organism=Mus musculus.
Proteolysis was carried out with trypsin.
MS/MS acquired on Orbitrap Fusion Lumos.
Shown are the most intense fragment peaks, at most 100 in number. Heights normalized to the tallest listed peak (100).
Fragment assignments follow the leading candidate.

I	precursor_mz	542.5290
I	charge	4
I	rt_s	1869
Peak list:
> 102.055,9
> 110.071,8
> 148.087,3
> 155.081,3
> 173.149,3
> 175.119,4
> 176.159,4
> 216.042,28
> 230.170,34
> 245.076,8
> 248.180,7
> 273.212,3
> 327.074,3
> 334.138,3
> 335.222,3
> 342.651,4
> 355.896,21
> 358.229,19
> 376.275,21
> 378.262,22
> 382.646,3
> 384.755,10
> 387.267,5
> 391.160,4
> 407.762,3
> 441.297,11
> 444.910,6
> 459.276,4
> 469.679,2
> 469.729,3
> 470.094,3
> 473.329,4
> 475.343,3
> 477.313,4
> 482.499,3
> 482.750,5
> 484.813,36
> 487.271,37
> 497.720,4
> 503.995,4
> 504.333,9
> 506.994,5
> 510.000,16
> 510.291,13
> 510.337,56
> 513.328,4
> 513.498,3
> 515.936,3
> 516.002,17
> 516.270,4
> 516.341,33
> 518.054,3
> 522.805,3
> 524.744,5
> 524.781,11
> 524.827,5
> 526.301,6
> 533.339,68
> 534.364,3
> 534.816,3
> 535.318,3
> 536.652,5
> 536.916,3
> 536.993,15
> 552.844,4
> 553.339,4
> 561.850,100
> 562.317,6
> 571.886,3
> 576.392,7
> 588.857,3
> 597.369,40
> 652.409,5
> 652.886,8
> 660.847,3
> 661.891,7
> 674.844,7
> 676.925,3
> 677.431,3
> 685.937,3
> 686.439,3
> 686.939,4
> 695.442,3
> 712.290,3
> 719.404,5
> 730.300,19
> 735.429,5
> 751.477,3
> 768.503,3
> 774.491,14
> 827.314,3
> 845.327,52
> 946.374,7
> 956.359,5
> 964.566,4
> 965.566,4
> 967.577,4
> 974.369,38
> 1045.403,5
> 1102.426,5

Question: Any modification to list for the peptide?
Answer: Yes. To report: a TMT 6/10/11-plex tag on the N-terminus, phosphorylation on Y3 and a TMT 6/10/11-plex tag on K14.

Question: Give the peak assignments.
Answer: 376.275: y1 +K[TMT6plex], 335.222: y3^2 +HR, 768.503: y4 +V, 384.755: y4^2, 441.297: y5^2 +I, 484.813: y6^2 +S, 533.339: y7^2 +P, 355.896: y7^3, 561.850: y8^2 +G, 597.369: y9^2 +A, 661.891: y10^2 +E, 719.404: y11^2 +D, 358.229: b1 +[TMT6plex]-Q, 487.271: b2 +E, 730.300: b3 +Y[Phospho], 845.327: b4 +D, 974.369: b5 +E, 1045.403: b6 +A, 1102.426: b7 +G, 652.409: y3-NH3, 751.477: y4-NH3, 524.827: y7-NH3^2, 552.844: y8-H2O^2, 553.339: y8-NH3^2, 588.857: y9-NH3^2, 652.886: y10-H2O^2, 712.290: b3-H2O, 827.314: b4-H2O, 956.359: b5-H2O, 459.276: a2, 946.374: a5, 155.081: int. GP, 245.076: int. DE, 102.055: imm E, 110.071: imm H, 216.042: imm Y(ph), 230.170: tag ion

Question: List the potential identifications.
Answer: [TMT6plex]-QEY[Phospho]DEAGPSIVHRK[TMT6plex] - 99%

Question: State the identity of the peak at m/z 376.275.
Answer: The identity of the m/z 376.275 peak is y1: the last residue (K), charge 1+.